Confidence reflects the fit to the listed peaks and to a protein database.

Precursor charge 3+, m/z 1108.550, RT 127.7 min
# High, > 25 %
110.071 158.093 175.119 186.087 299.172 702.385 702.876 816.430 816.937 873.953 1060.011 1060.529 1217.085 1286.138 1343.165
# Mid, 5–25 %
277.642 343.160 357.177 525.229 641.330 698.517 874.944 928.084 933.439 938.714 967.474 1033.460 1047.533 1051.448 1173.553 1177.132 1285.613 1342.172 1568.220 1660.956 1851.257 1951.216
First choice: NALQDVLHSVQGEADDLDEARELTLSTIDR
Match probability: 90%
Alternative assignments: none
Modifications: none; Calculated mass: 3322.6277 Da; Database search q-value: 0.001; Neutral mass: 3322.628 Da; Cleavage: one end was not made by the enzyme; Order not shown by the fragments: N1-A2, Q4-V6, V10-Q11, G12-D15, L17-D18, E19-D29
Annotated peaks:
- 175.119: y1
- 702.385: y12²⁺
- 816.430: y14²⁺
- 873.953: y15²⁺
- 1060.011: y19²⁺
- 1173.553: y21²⁺
- 1217.085: y22²⁺
- 1285.613: y23²⁺
- 1342.172: y24²⁺
- 186.087: b2
- 299.172: b3
- 641.330: b6
- 525.229: b5-NH3
- 1060.529: b10-NH3
- 158.093: a2
- 343.160: int. QDV
- 357.177: int. LQD
- 110.071: H immonium
- 816.937: y14²⁺ iso1

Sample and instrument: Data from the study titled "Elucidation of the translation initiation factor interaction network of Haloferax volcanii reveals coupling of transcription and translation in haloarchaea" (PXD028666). The sample under study is from Haloferax volcanii. The sample: material: cytoplasmic extract, nickel affinity eluate; extract: His6-tag co-affinity isolation, tryptic digest. The digestion used trypsin. Recorded with HCD fragmentation (instrument: LTQ Orbitrap Velos).